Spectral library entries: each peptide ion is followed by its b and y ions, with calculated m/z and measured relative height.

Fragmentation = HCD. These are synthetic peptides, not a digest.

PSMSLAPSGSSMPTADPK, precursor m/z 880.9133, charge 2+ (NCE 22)
244.17 | 36.7 y2
316.13 | 5.7 b3
403.16 | 6.8 b4
516.25 | 11.9 b5
587.29 | 51.9 b6
587.77 | 1.8 y12++
628.33 | 7.5 y6
684.34 | 1.8 b7
990.46 | 2.9 y10
1077.49 | 1.7 y11
1133.50 | 2.8 b12
1174.54 | 100.0 y12
1245.58 | 28.3 y13
1358.66 | 5.7 y14
1445.69 | 4.5 y15
1517.66 | 23.6 b16

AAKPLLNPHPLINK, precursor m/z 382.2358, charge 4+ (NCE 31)
143.08 | 12.3 b2
147.11 | 28.1 y1
244.17 | 6.1 y4++
261.16 | 41.5 y2
271.18 | 8.5 b3
292.69 | 22.4 y5++
361.22 | 42.8 y6++
368.23 | 6.1 b4
374.24 | 20.7 y3
409.75 | 31.6 y7++
461.95 | 7.0 y12+++
466.77 | 11.7 y8++
481.31 | 60.5 b5
487.32 | 15.9 y4
579.85 | 6.2 y10++
584.38 | 100.0 y5
594.40 | 10.7 b6
628.38 | 28.5 y11++
721.44 | 12.6 y6
818.49 | 31.8 y7
932.53 | 10.7 y8
1045.62 | 13.5 y9

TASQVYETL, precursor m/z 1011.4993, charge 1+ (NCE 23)
233.15 | 3.8 y2
362.19 | 2.2 y3
388.18 | 28.8 b4
487.25 | 100.0 b5
525.26 | 15.4 y4
624.32 | 13.5 y5
650.31 | 54.4 b6
752.38 | 7.0 y6
779.36 | 77.9 b7
839.41 | 13.6 y7
880.40 | 71.6 b8

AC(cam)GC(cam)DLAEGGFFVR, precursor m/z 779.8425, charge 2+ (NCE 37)
175.12 | 40.2 y1
232.08 | 42.5 b2
274.19 | 9.6 y2
289.10 | 13.5 b3
421.26 | 11.8 y3
449.13 | 3.5 b4
564.15 | 4.4 b5
568.32 | 6.2 y4
625.35 | 12.4 y5
677.24 | 1.6 b6
682.37 | 87.0 y6
811.41 | 66.8 y7
882.45 | 100.0 y8
995.53 | 52.6 y9
1110.56 | 33.7 y10
1270.59 | 12.1 y11
1327.61 | 46.1 y12

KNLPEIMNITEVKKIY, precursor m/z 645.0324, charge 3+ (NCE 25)
182.08 | 100.0 y1
295.17 | 11.9 y2
356.23 | 11.0 b3
423.26 | 7.4 y3
440.76 | 4.3 y7++
470.75 | 6.0 b8++
527.29 | 5.8 b9++
554.32 | 22.5 y9++
582.32 | 5.2 b5
650.42 | 6.1 y5
695.41 | 8.0 b6
779.47 | 6.3 y6
789.43 | 43.6 y13++
819.97 | 8.9 b14++
826.45 | 5.4 b7
845.98 | 13.0 y14++
880.51 | 15.8 y7
903.00 | 24.5 y15++
940.49 | 9.5 b8

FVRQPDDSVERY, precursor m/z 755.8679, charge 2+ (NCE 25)
182.08 | 3.9 y1
338.18 | 16.6 y2
403.25 | 15.9 b3
531.30 | 8.0 b4
653.33 | 94.1 y5
665.33 | 32.7 b11++
743.38 | 52.4 b6
768.35 | 54.7 y6
858.41 | 100.0 b7
980.43 | 21.9 y8
1044.51 | 6.6 b9
1108.49 | 16.0 y9
1173.55 | 15.0 b10

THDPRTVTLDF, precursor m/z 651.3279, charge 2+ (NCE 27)
166.09 | 17.4 y1
239.11 | 64.8 b2
281.11 | 23.6 y2
354.14 | 52.7 b3
394.20 | 2.3 y3
404.21 | 4.1 b7++
454.73 | 15.6 b8++
495.24 | 2.1 y4
511.27 | 15.9 b9++
568.79 | 68.8 b10++
600.80 | 23.6 y10++
607.29 | 2.3 b5
708.34 | 1.6 b6
807.41 | 9.6 b7
851.46 | 0.8 y7
908.46 | 10.6 b8
948.51 | 100.0 y8
1021.54 | 13.4 b9
1063.54 | 28.3 y9
1136.57 | 12.2 b10

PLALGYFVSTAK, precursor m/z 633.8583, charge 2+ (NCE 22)
147.11 | 5.5 y1
211.14 | 100.0 b2
218.15 | 4.2 y2
282.18 | 96.8 b3
319.20 | 5.7 y3
395.27 | 72.4 b4
406.23 | 16.3 y4
452.29 | 14.6 b5
493.27 | 1.6 y9++
505.30 | 7.5 y5
528.79 | 3.4 y10++
585.33 | 6.7 y11++
615.35 | 15.3 b6
652.37 | 20.4 y6
762.42 | 7.2 b7
815.43 | 22.5 y7
861.49 | 7.9 b8
872.45 | 90.3 y8
948.52 | 3.1 b9
985.54 | 35.5 y9
1056.57 | 93.8 y10
1169.66 | 12.0 y11